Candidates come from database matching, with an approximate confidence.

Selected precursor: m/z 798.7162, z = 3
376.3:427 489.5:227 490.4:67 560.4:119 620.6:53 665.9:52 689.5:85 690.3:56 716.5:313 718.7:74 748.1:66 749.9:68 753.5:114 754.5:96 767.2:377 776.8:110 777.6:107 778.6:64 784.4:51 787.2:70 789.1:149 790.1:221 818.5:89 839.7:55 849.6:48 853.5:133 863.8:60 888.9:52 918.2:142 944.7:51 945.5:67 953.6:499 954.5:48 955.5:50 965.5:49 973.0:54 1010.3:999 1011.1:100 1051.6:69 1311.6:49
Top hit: (tmt)-NEN(deam)GAPEDEENFEEAIK(tmt)
Probability: 75%
Close rivals: (tmt)-N(deam)ENGAPEDEENFEEAIK(tmt), 15%
Too few site-determining ions to place the modification firmly.
Protein match: NEDD8-activating enzyme E1 regulatory subunit (NAE1, Q13564) | Taxon: Homo sapiens | Measured neutral mass: 2393.127 Da
Fragment annotation under the best match: [(376.3, "y1"), (489.5, "y2"), (490.4, "y2+i"), (560.4, "y3"), (689.5, "y4"), (716.5, "b5"), (789.1, "b12(2+)"), (818.5, "y5"), (853.5, "b13(2+)"), (918.2, "b14(2+)"), (953.6, "b15(2+)"), (965.5, "y6"), (1010.3, "b16(2+)")]

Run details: Source organism: Homo sapiens. Recorded for this sample: fraction: 2. Proteolysis: trypsin. Instrument: Orbitrap Fusion Lumos, CID. The fragment scans are low resolution (about ±0.5 m/z).